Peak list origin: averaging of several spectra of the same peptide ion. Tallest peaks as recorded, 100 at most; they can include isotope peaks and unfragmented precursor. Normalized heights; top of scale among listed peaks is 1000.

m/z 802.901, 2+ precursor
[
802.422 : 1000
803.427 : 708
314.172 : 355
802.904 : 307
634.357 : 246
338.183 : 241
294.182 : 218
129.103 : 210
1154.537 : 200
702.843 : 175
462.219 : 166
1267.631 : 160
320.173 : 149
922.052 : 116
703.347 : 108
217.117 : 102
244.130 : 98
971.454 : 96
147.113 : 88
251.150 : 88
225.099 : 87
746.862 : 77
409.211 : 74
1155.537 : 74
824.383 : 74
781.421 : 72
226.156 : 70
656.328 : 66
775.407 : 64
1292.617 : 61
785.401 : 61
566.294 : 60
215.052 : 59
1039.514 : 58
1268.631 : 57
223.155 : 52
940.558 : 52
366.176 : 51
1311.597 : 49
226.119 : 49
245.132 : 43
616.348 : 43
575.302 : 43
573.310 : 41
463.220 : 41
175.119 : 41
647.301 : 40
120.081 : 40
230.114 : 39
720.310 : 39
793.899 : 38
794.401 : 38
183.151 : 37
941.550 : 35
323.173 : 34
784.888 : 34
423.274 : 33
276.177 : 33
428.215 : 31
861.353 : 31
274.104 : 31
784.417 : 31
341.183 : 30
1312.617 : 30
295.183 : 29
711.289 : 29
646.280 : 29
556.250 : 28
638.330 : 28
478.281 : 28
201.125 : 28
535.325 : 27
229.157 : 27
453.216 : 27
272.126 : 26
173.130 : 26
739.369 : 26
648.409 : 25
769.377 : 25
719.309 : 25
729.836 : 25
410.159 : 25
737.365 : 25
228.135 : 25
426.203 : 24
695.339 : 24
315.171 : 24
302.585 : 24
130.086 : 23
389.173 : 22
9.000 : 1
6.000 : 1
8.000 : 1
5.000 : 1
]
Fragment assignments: 147.113 = y1 | 294.182 = y2 | 409.211 = y3 | 634.357 = y5 | 781.421 = y6 | 1039.514 = y8 | 1154.537 = y9 | 1267.631 = y10 | 702.843 = y11 2+ | 201.125 = b2 | 338.183 = b3 | 566.294 = b5 | 695.339 = b6 | 824.383 = b7 | 971.454 = b8 | 656.328 = b11 2+ | 729.836 = b12 2+ | 129.103 = y1-H2O | 130.086 = y1-NH3 | 616.348 = y5-H2O | 737.365 = y12-H2O 2+ | 320.173 = b3-H2O | 647.301 = b11-H2O 2+ | 173.130 = a2 | 793.899 = precursor-H2O 2+ | 802.904 = precursor 2+ | 223.155 = int. HL-CO | 225.099 = int. SH | 226.156 = int. PK | 244.130 = int. KD | 245.132 = int. FP | 251.150 = int. HL | 341.183 = int. PKD | 366.176 = int. HLD | 453.216 = int. SHLD | 120.081 = imm F | 295.183 = y2 isotope | 703.347 = y11 2+ isotope | 794.401 = precursor-H2O 2+ isotope | 1155.537 = y9 isotope | 1268.631 = y10 isotope
Best candidate: ISHLDEEFPKDFK
Probability: 99%
Modified residues: none
Formula: C74H109N17O23
Matched intensity: 48%
Residues the ladder does not order: I1-S2, P9-K10

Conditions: The sample was sourced from Escherichia coli. MS/MS fragmentation: HCD.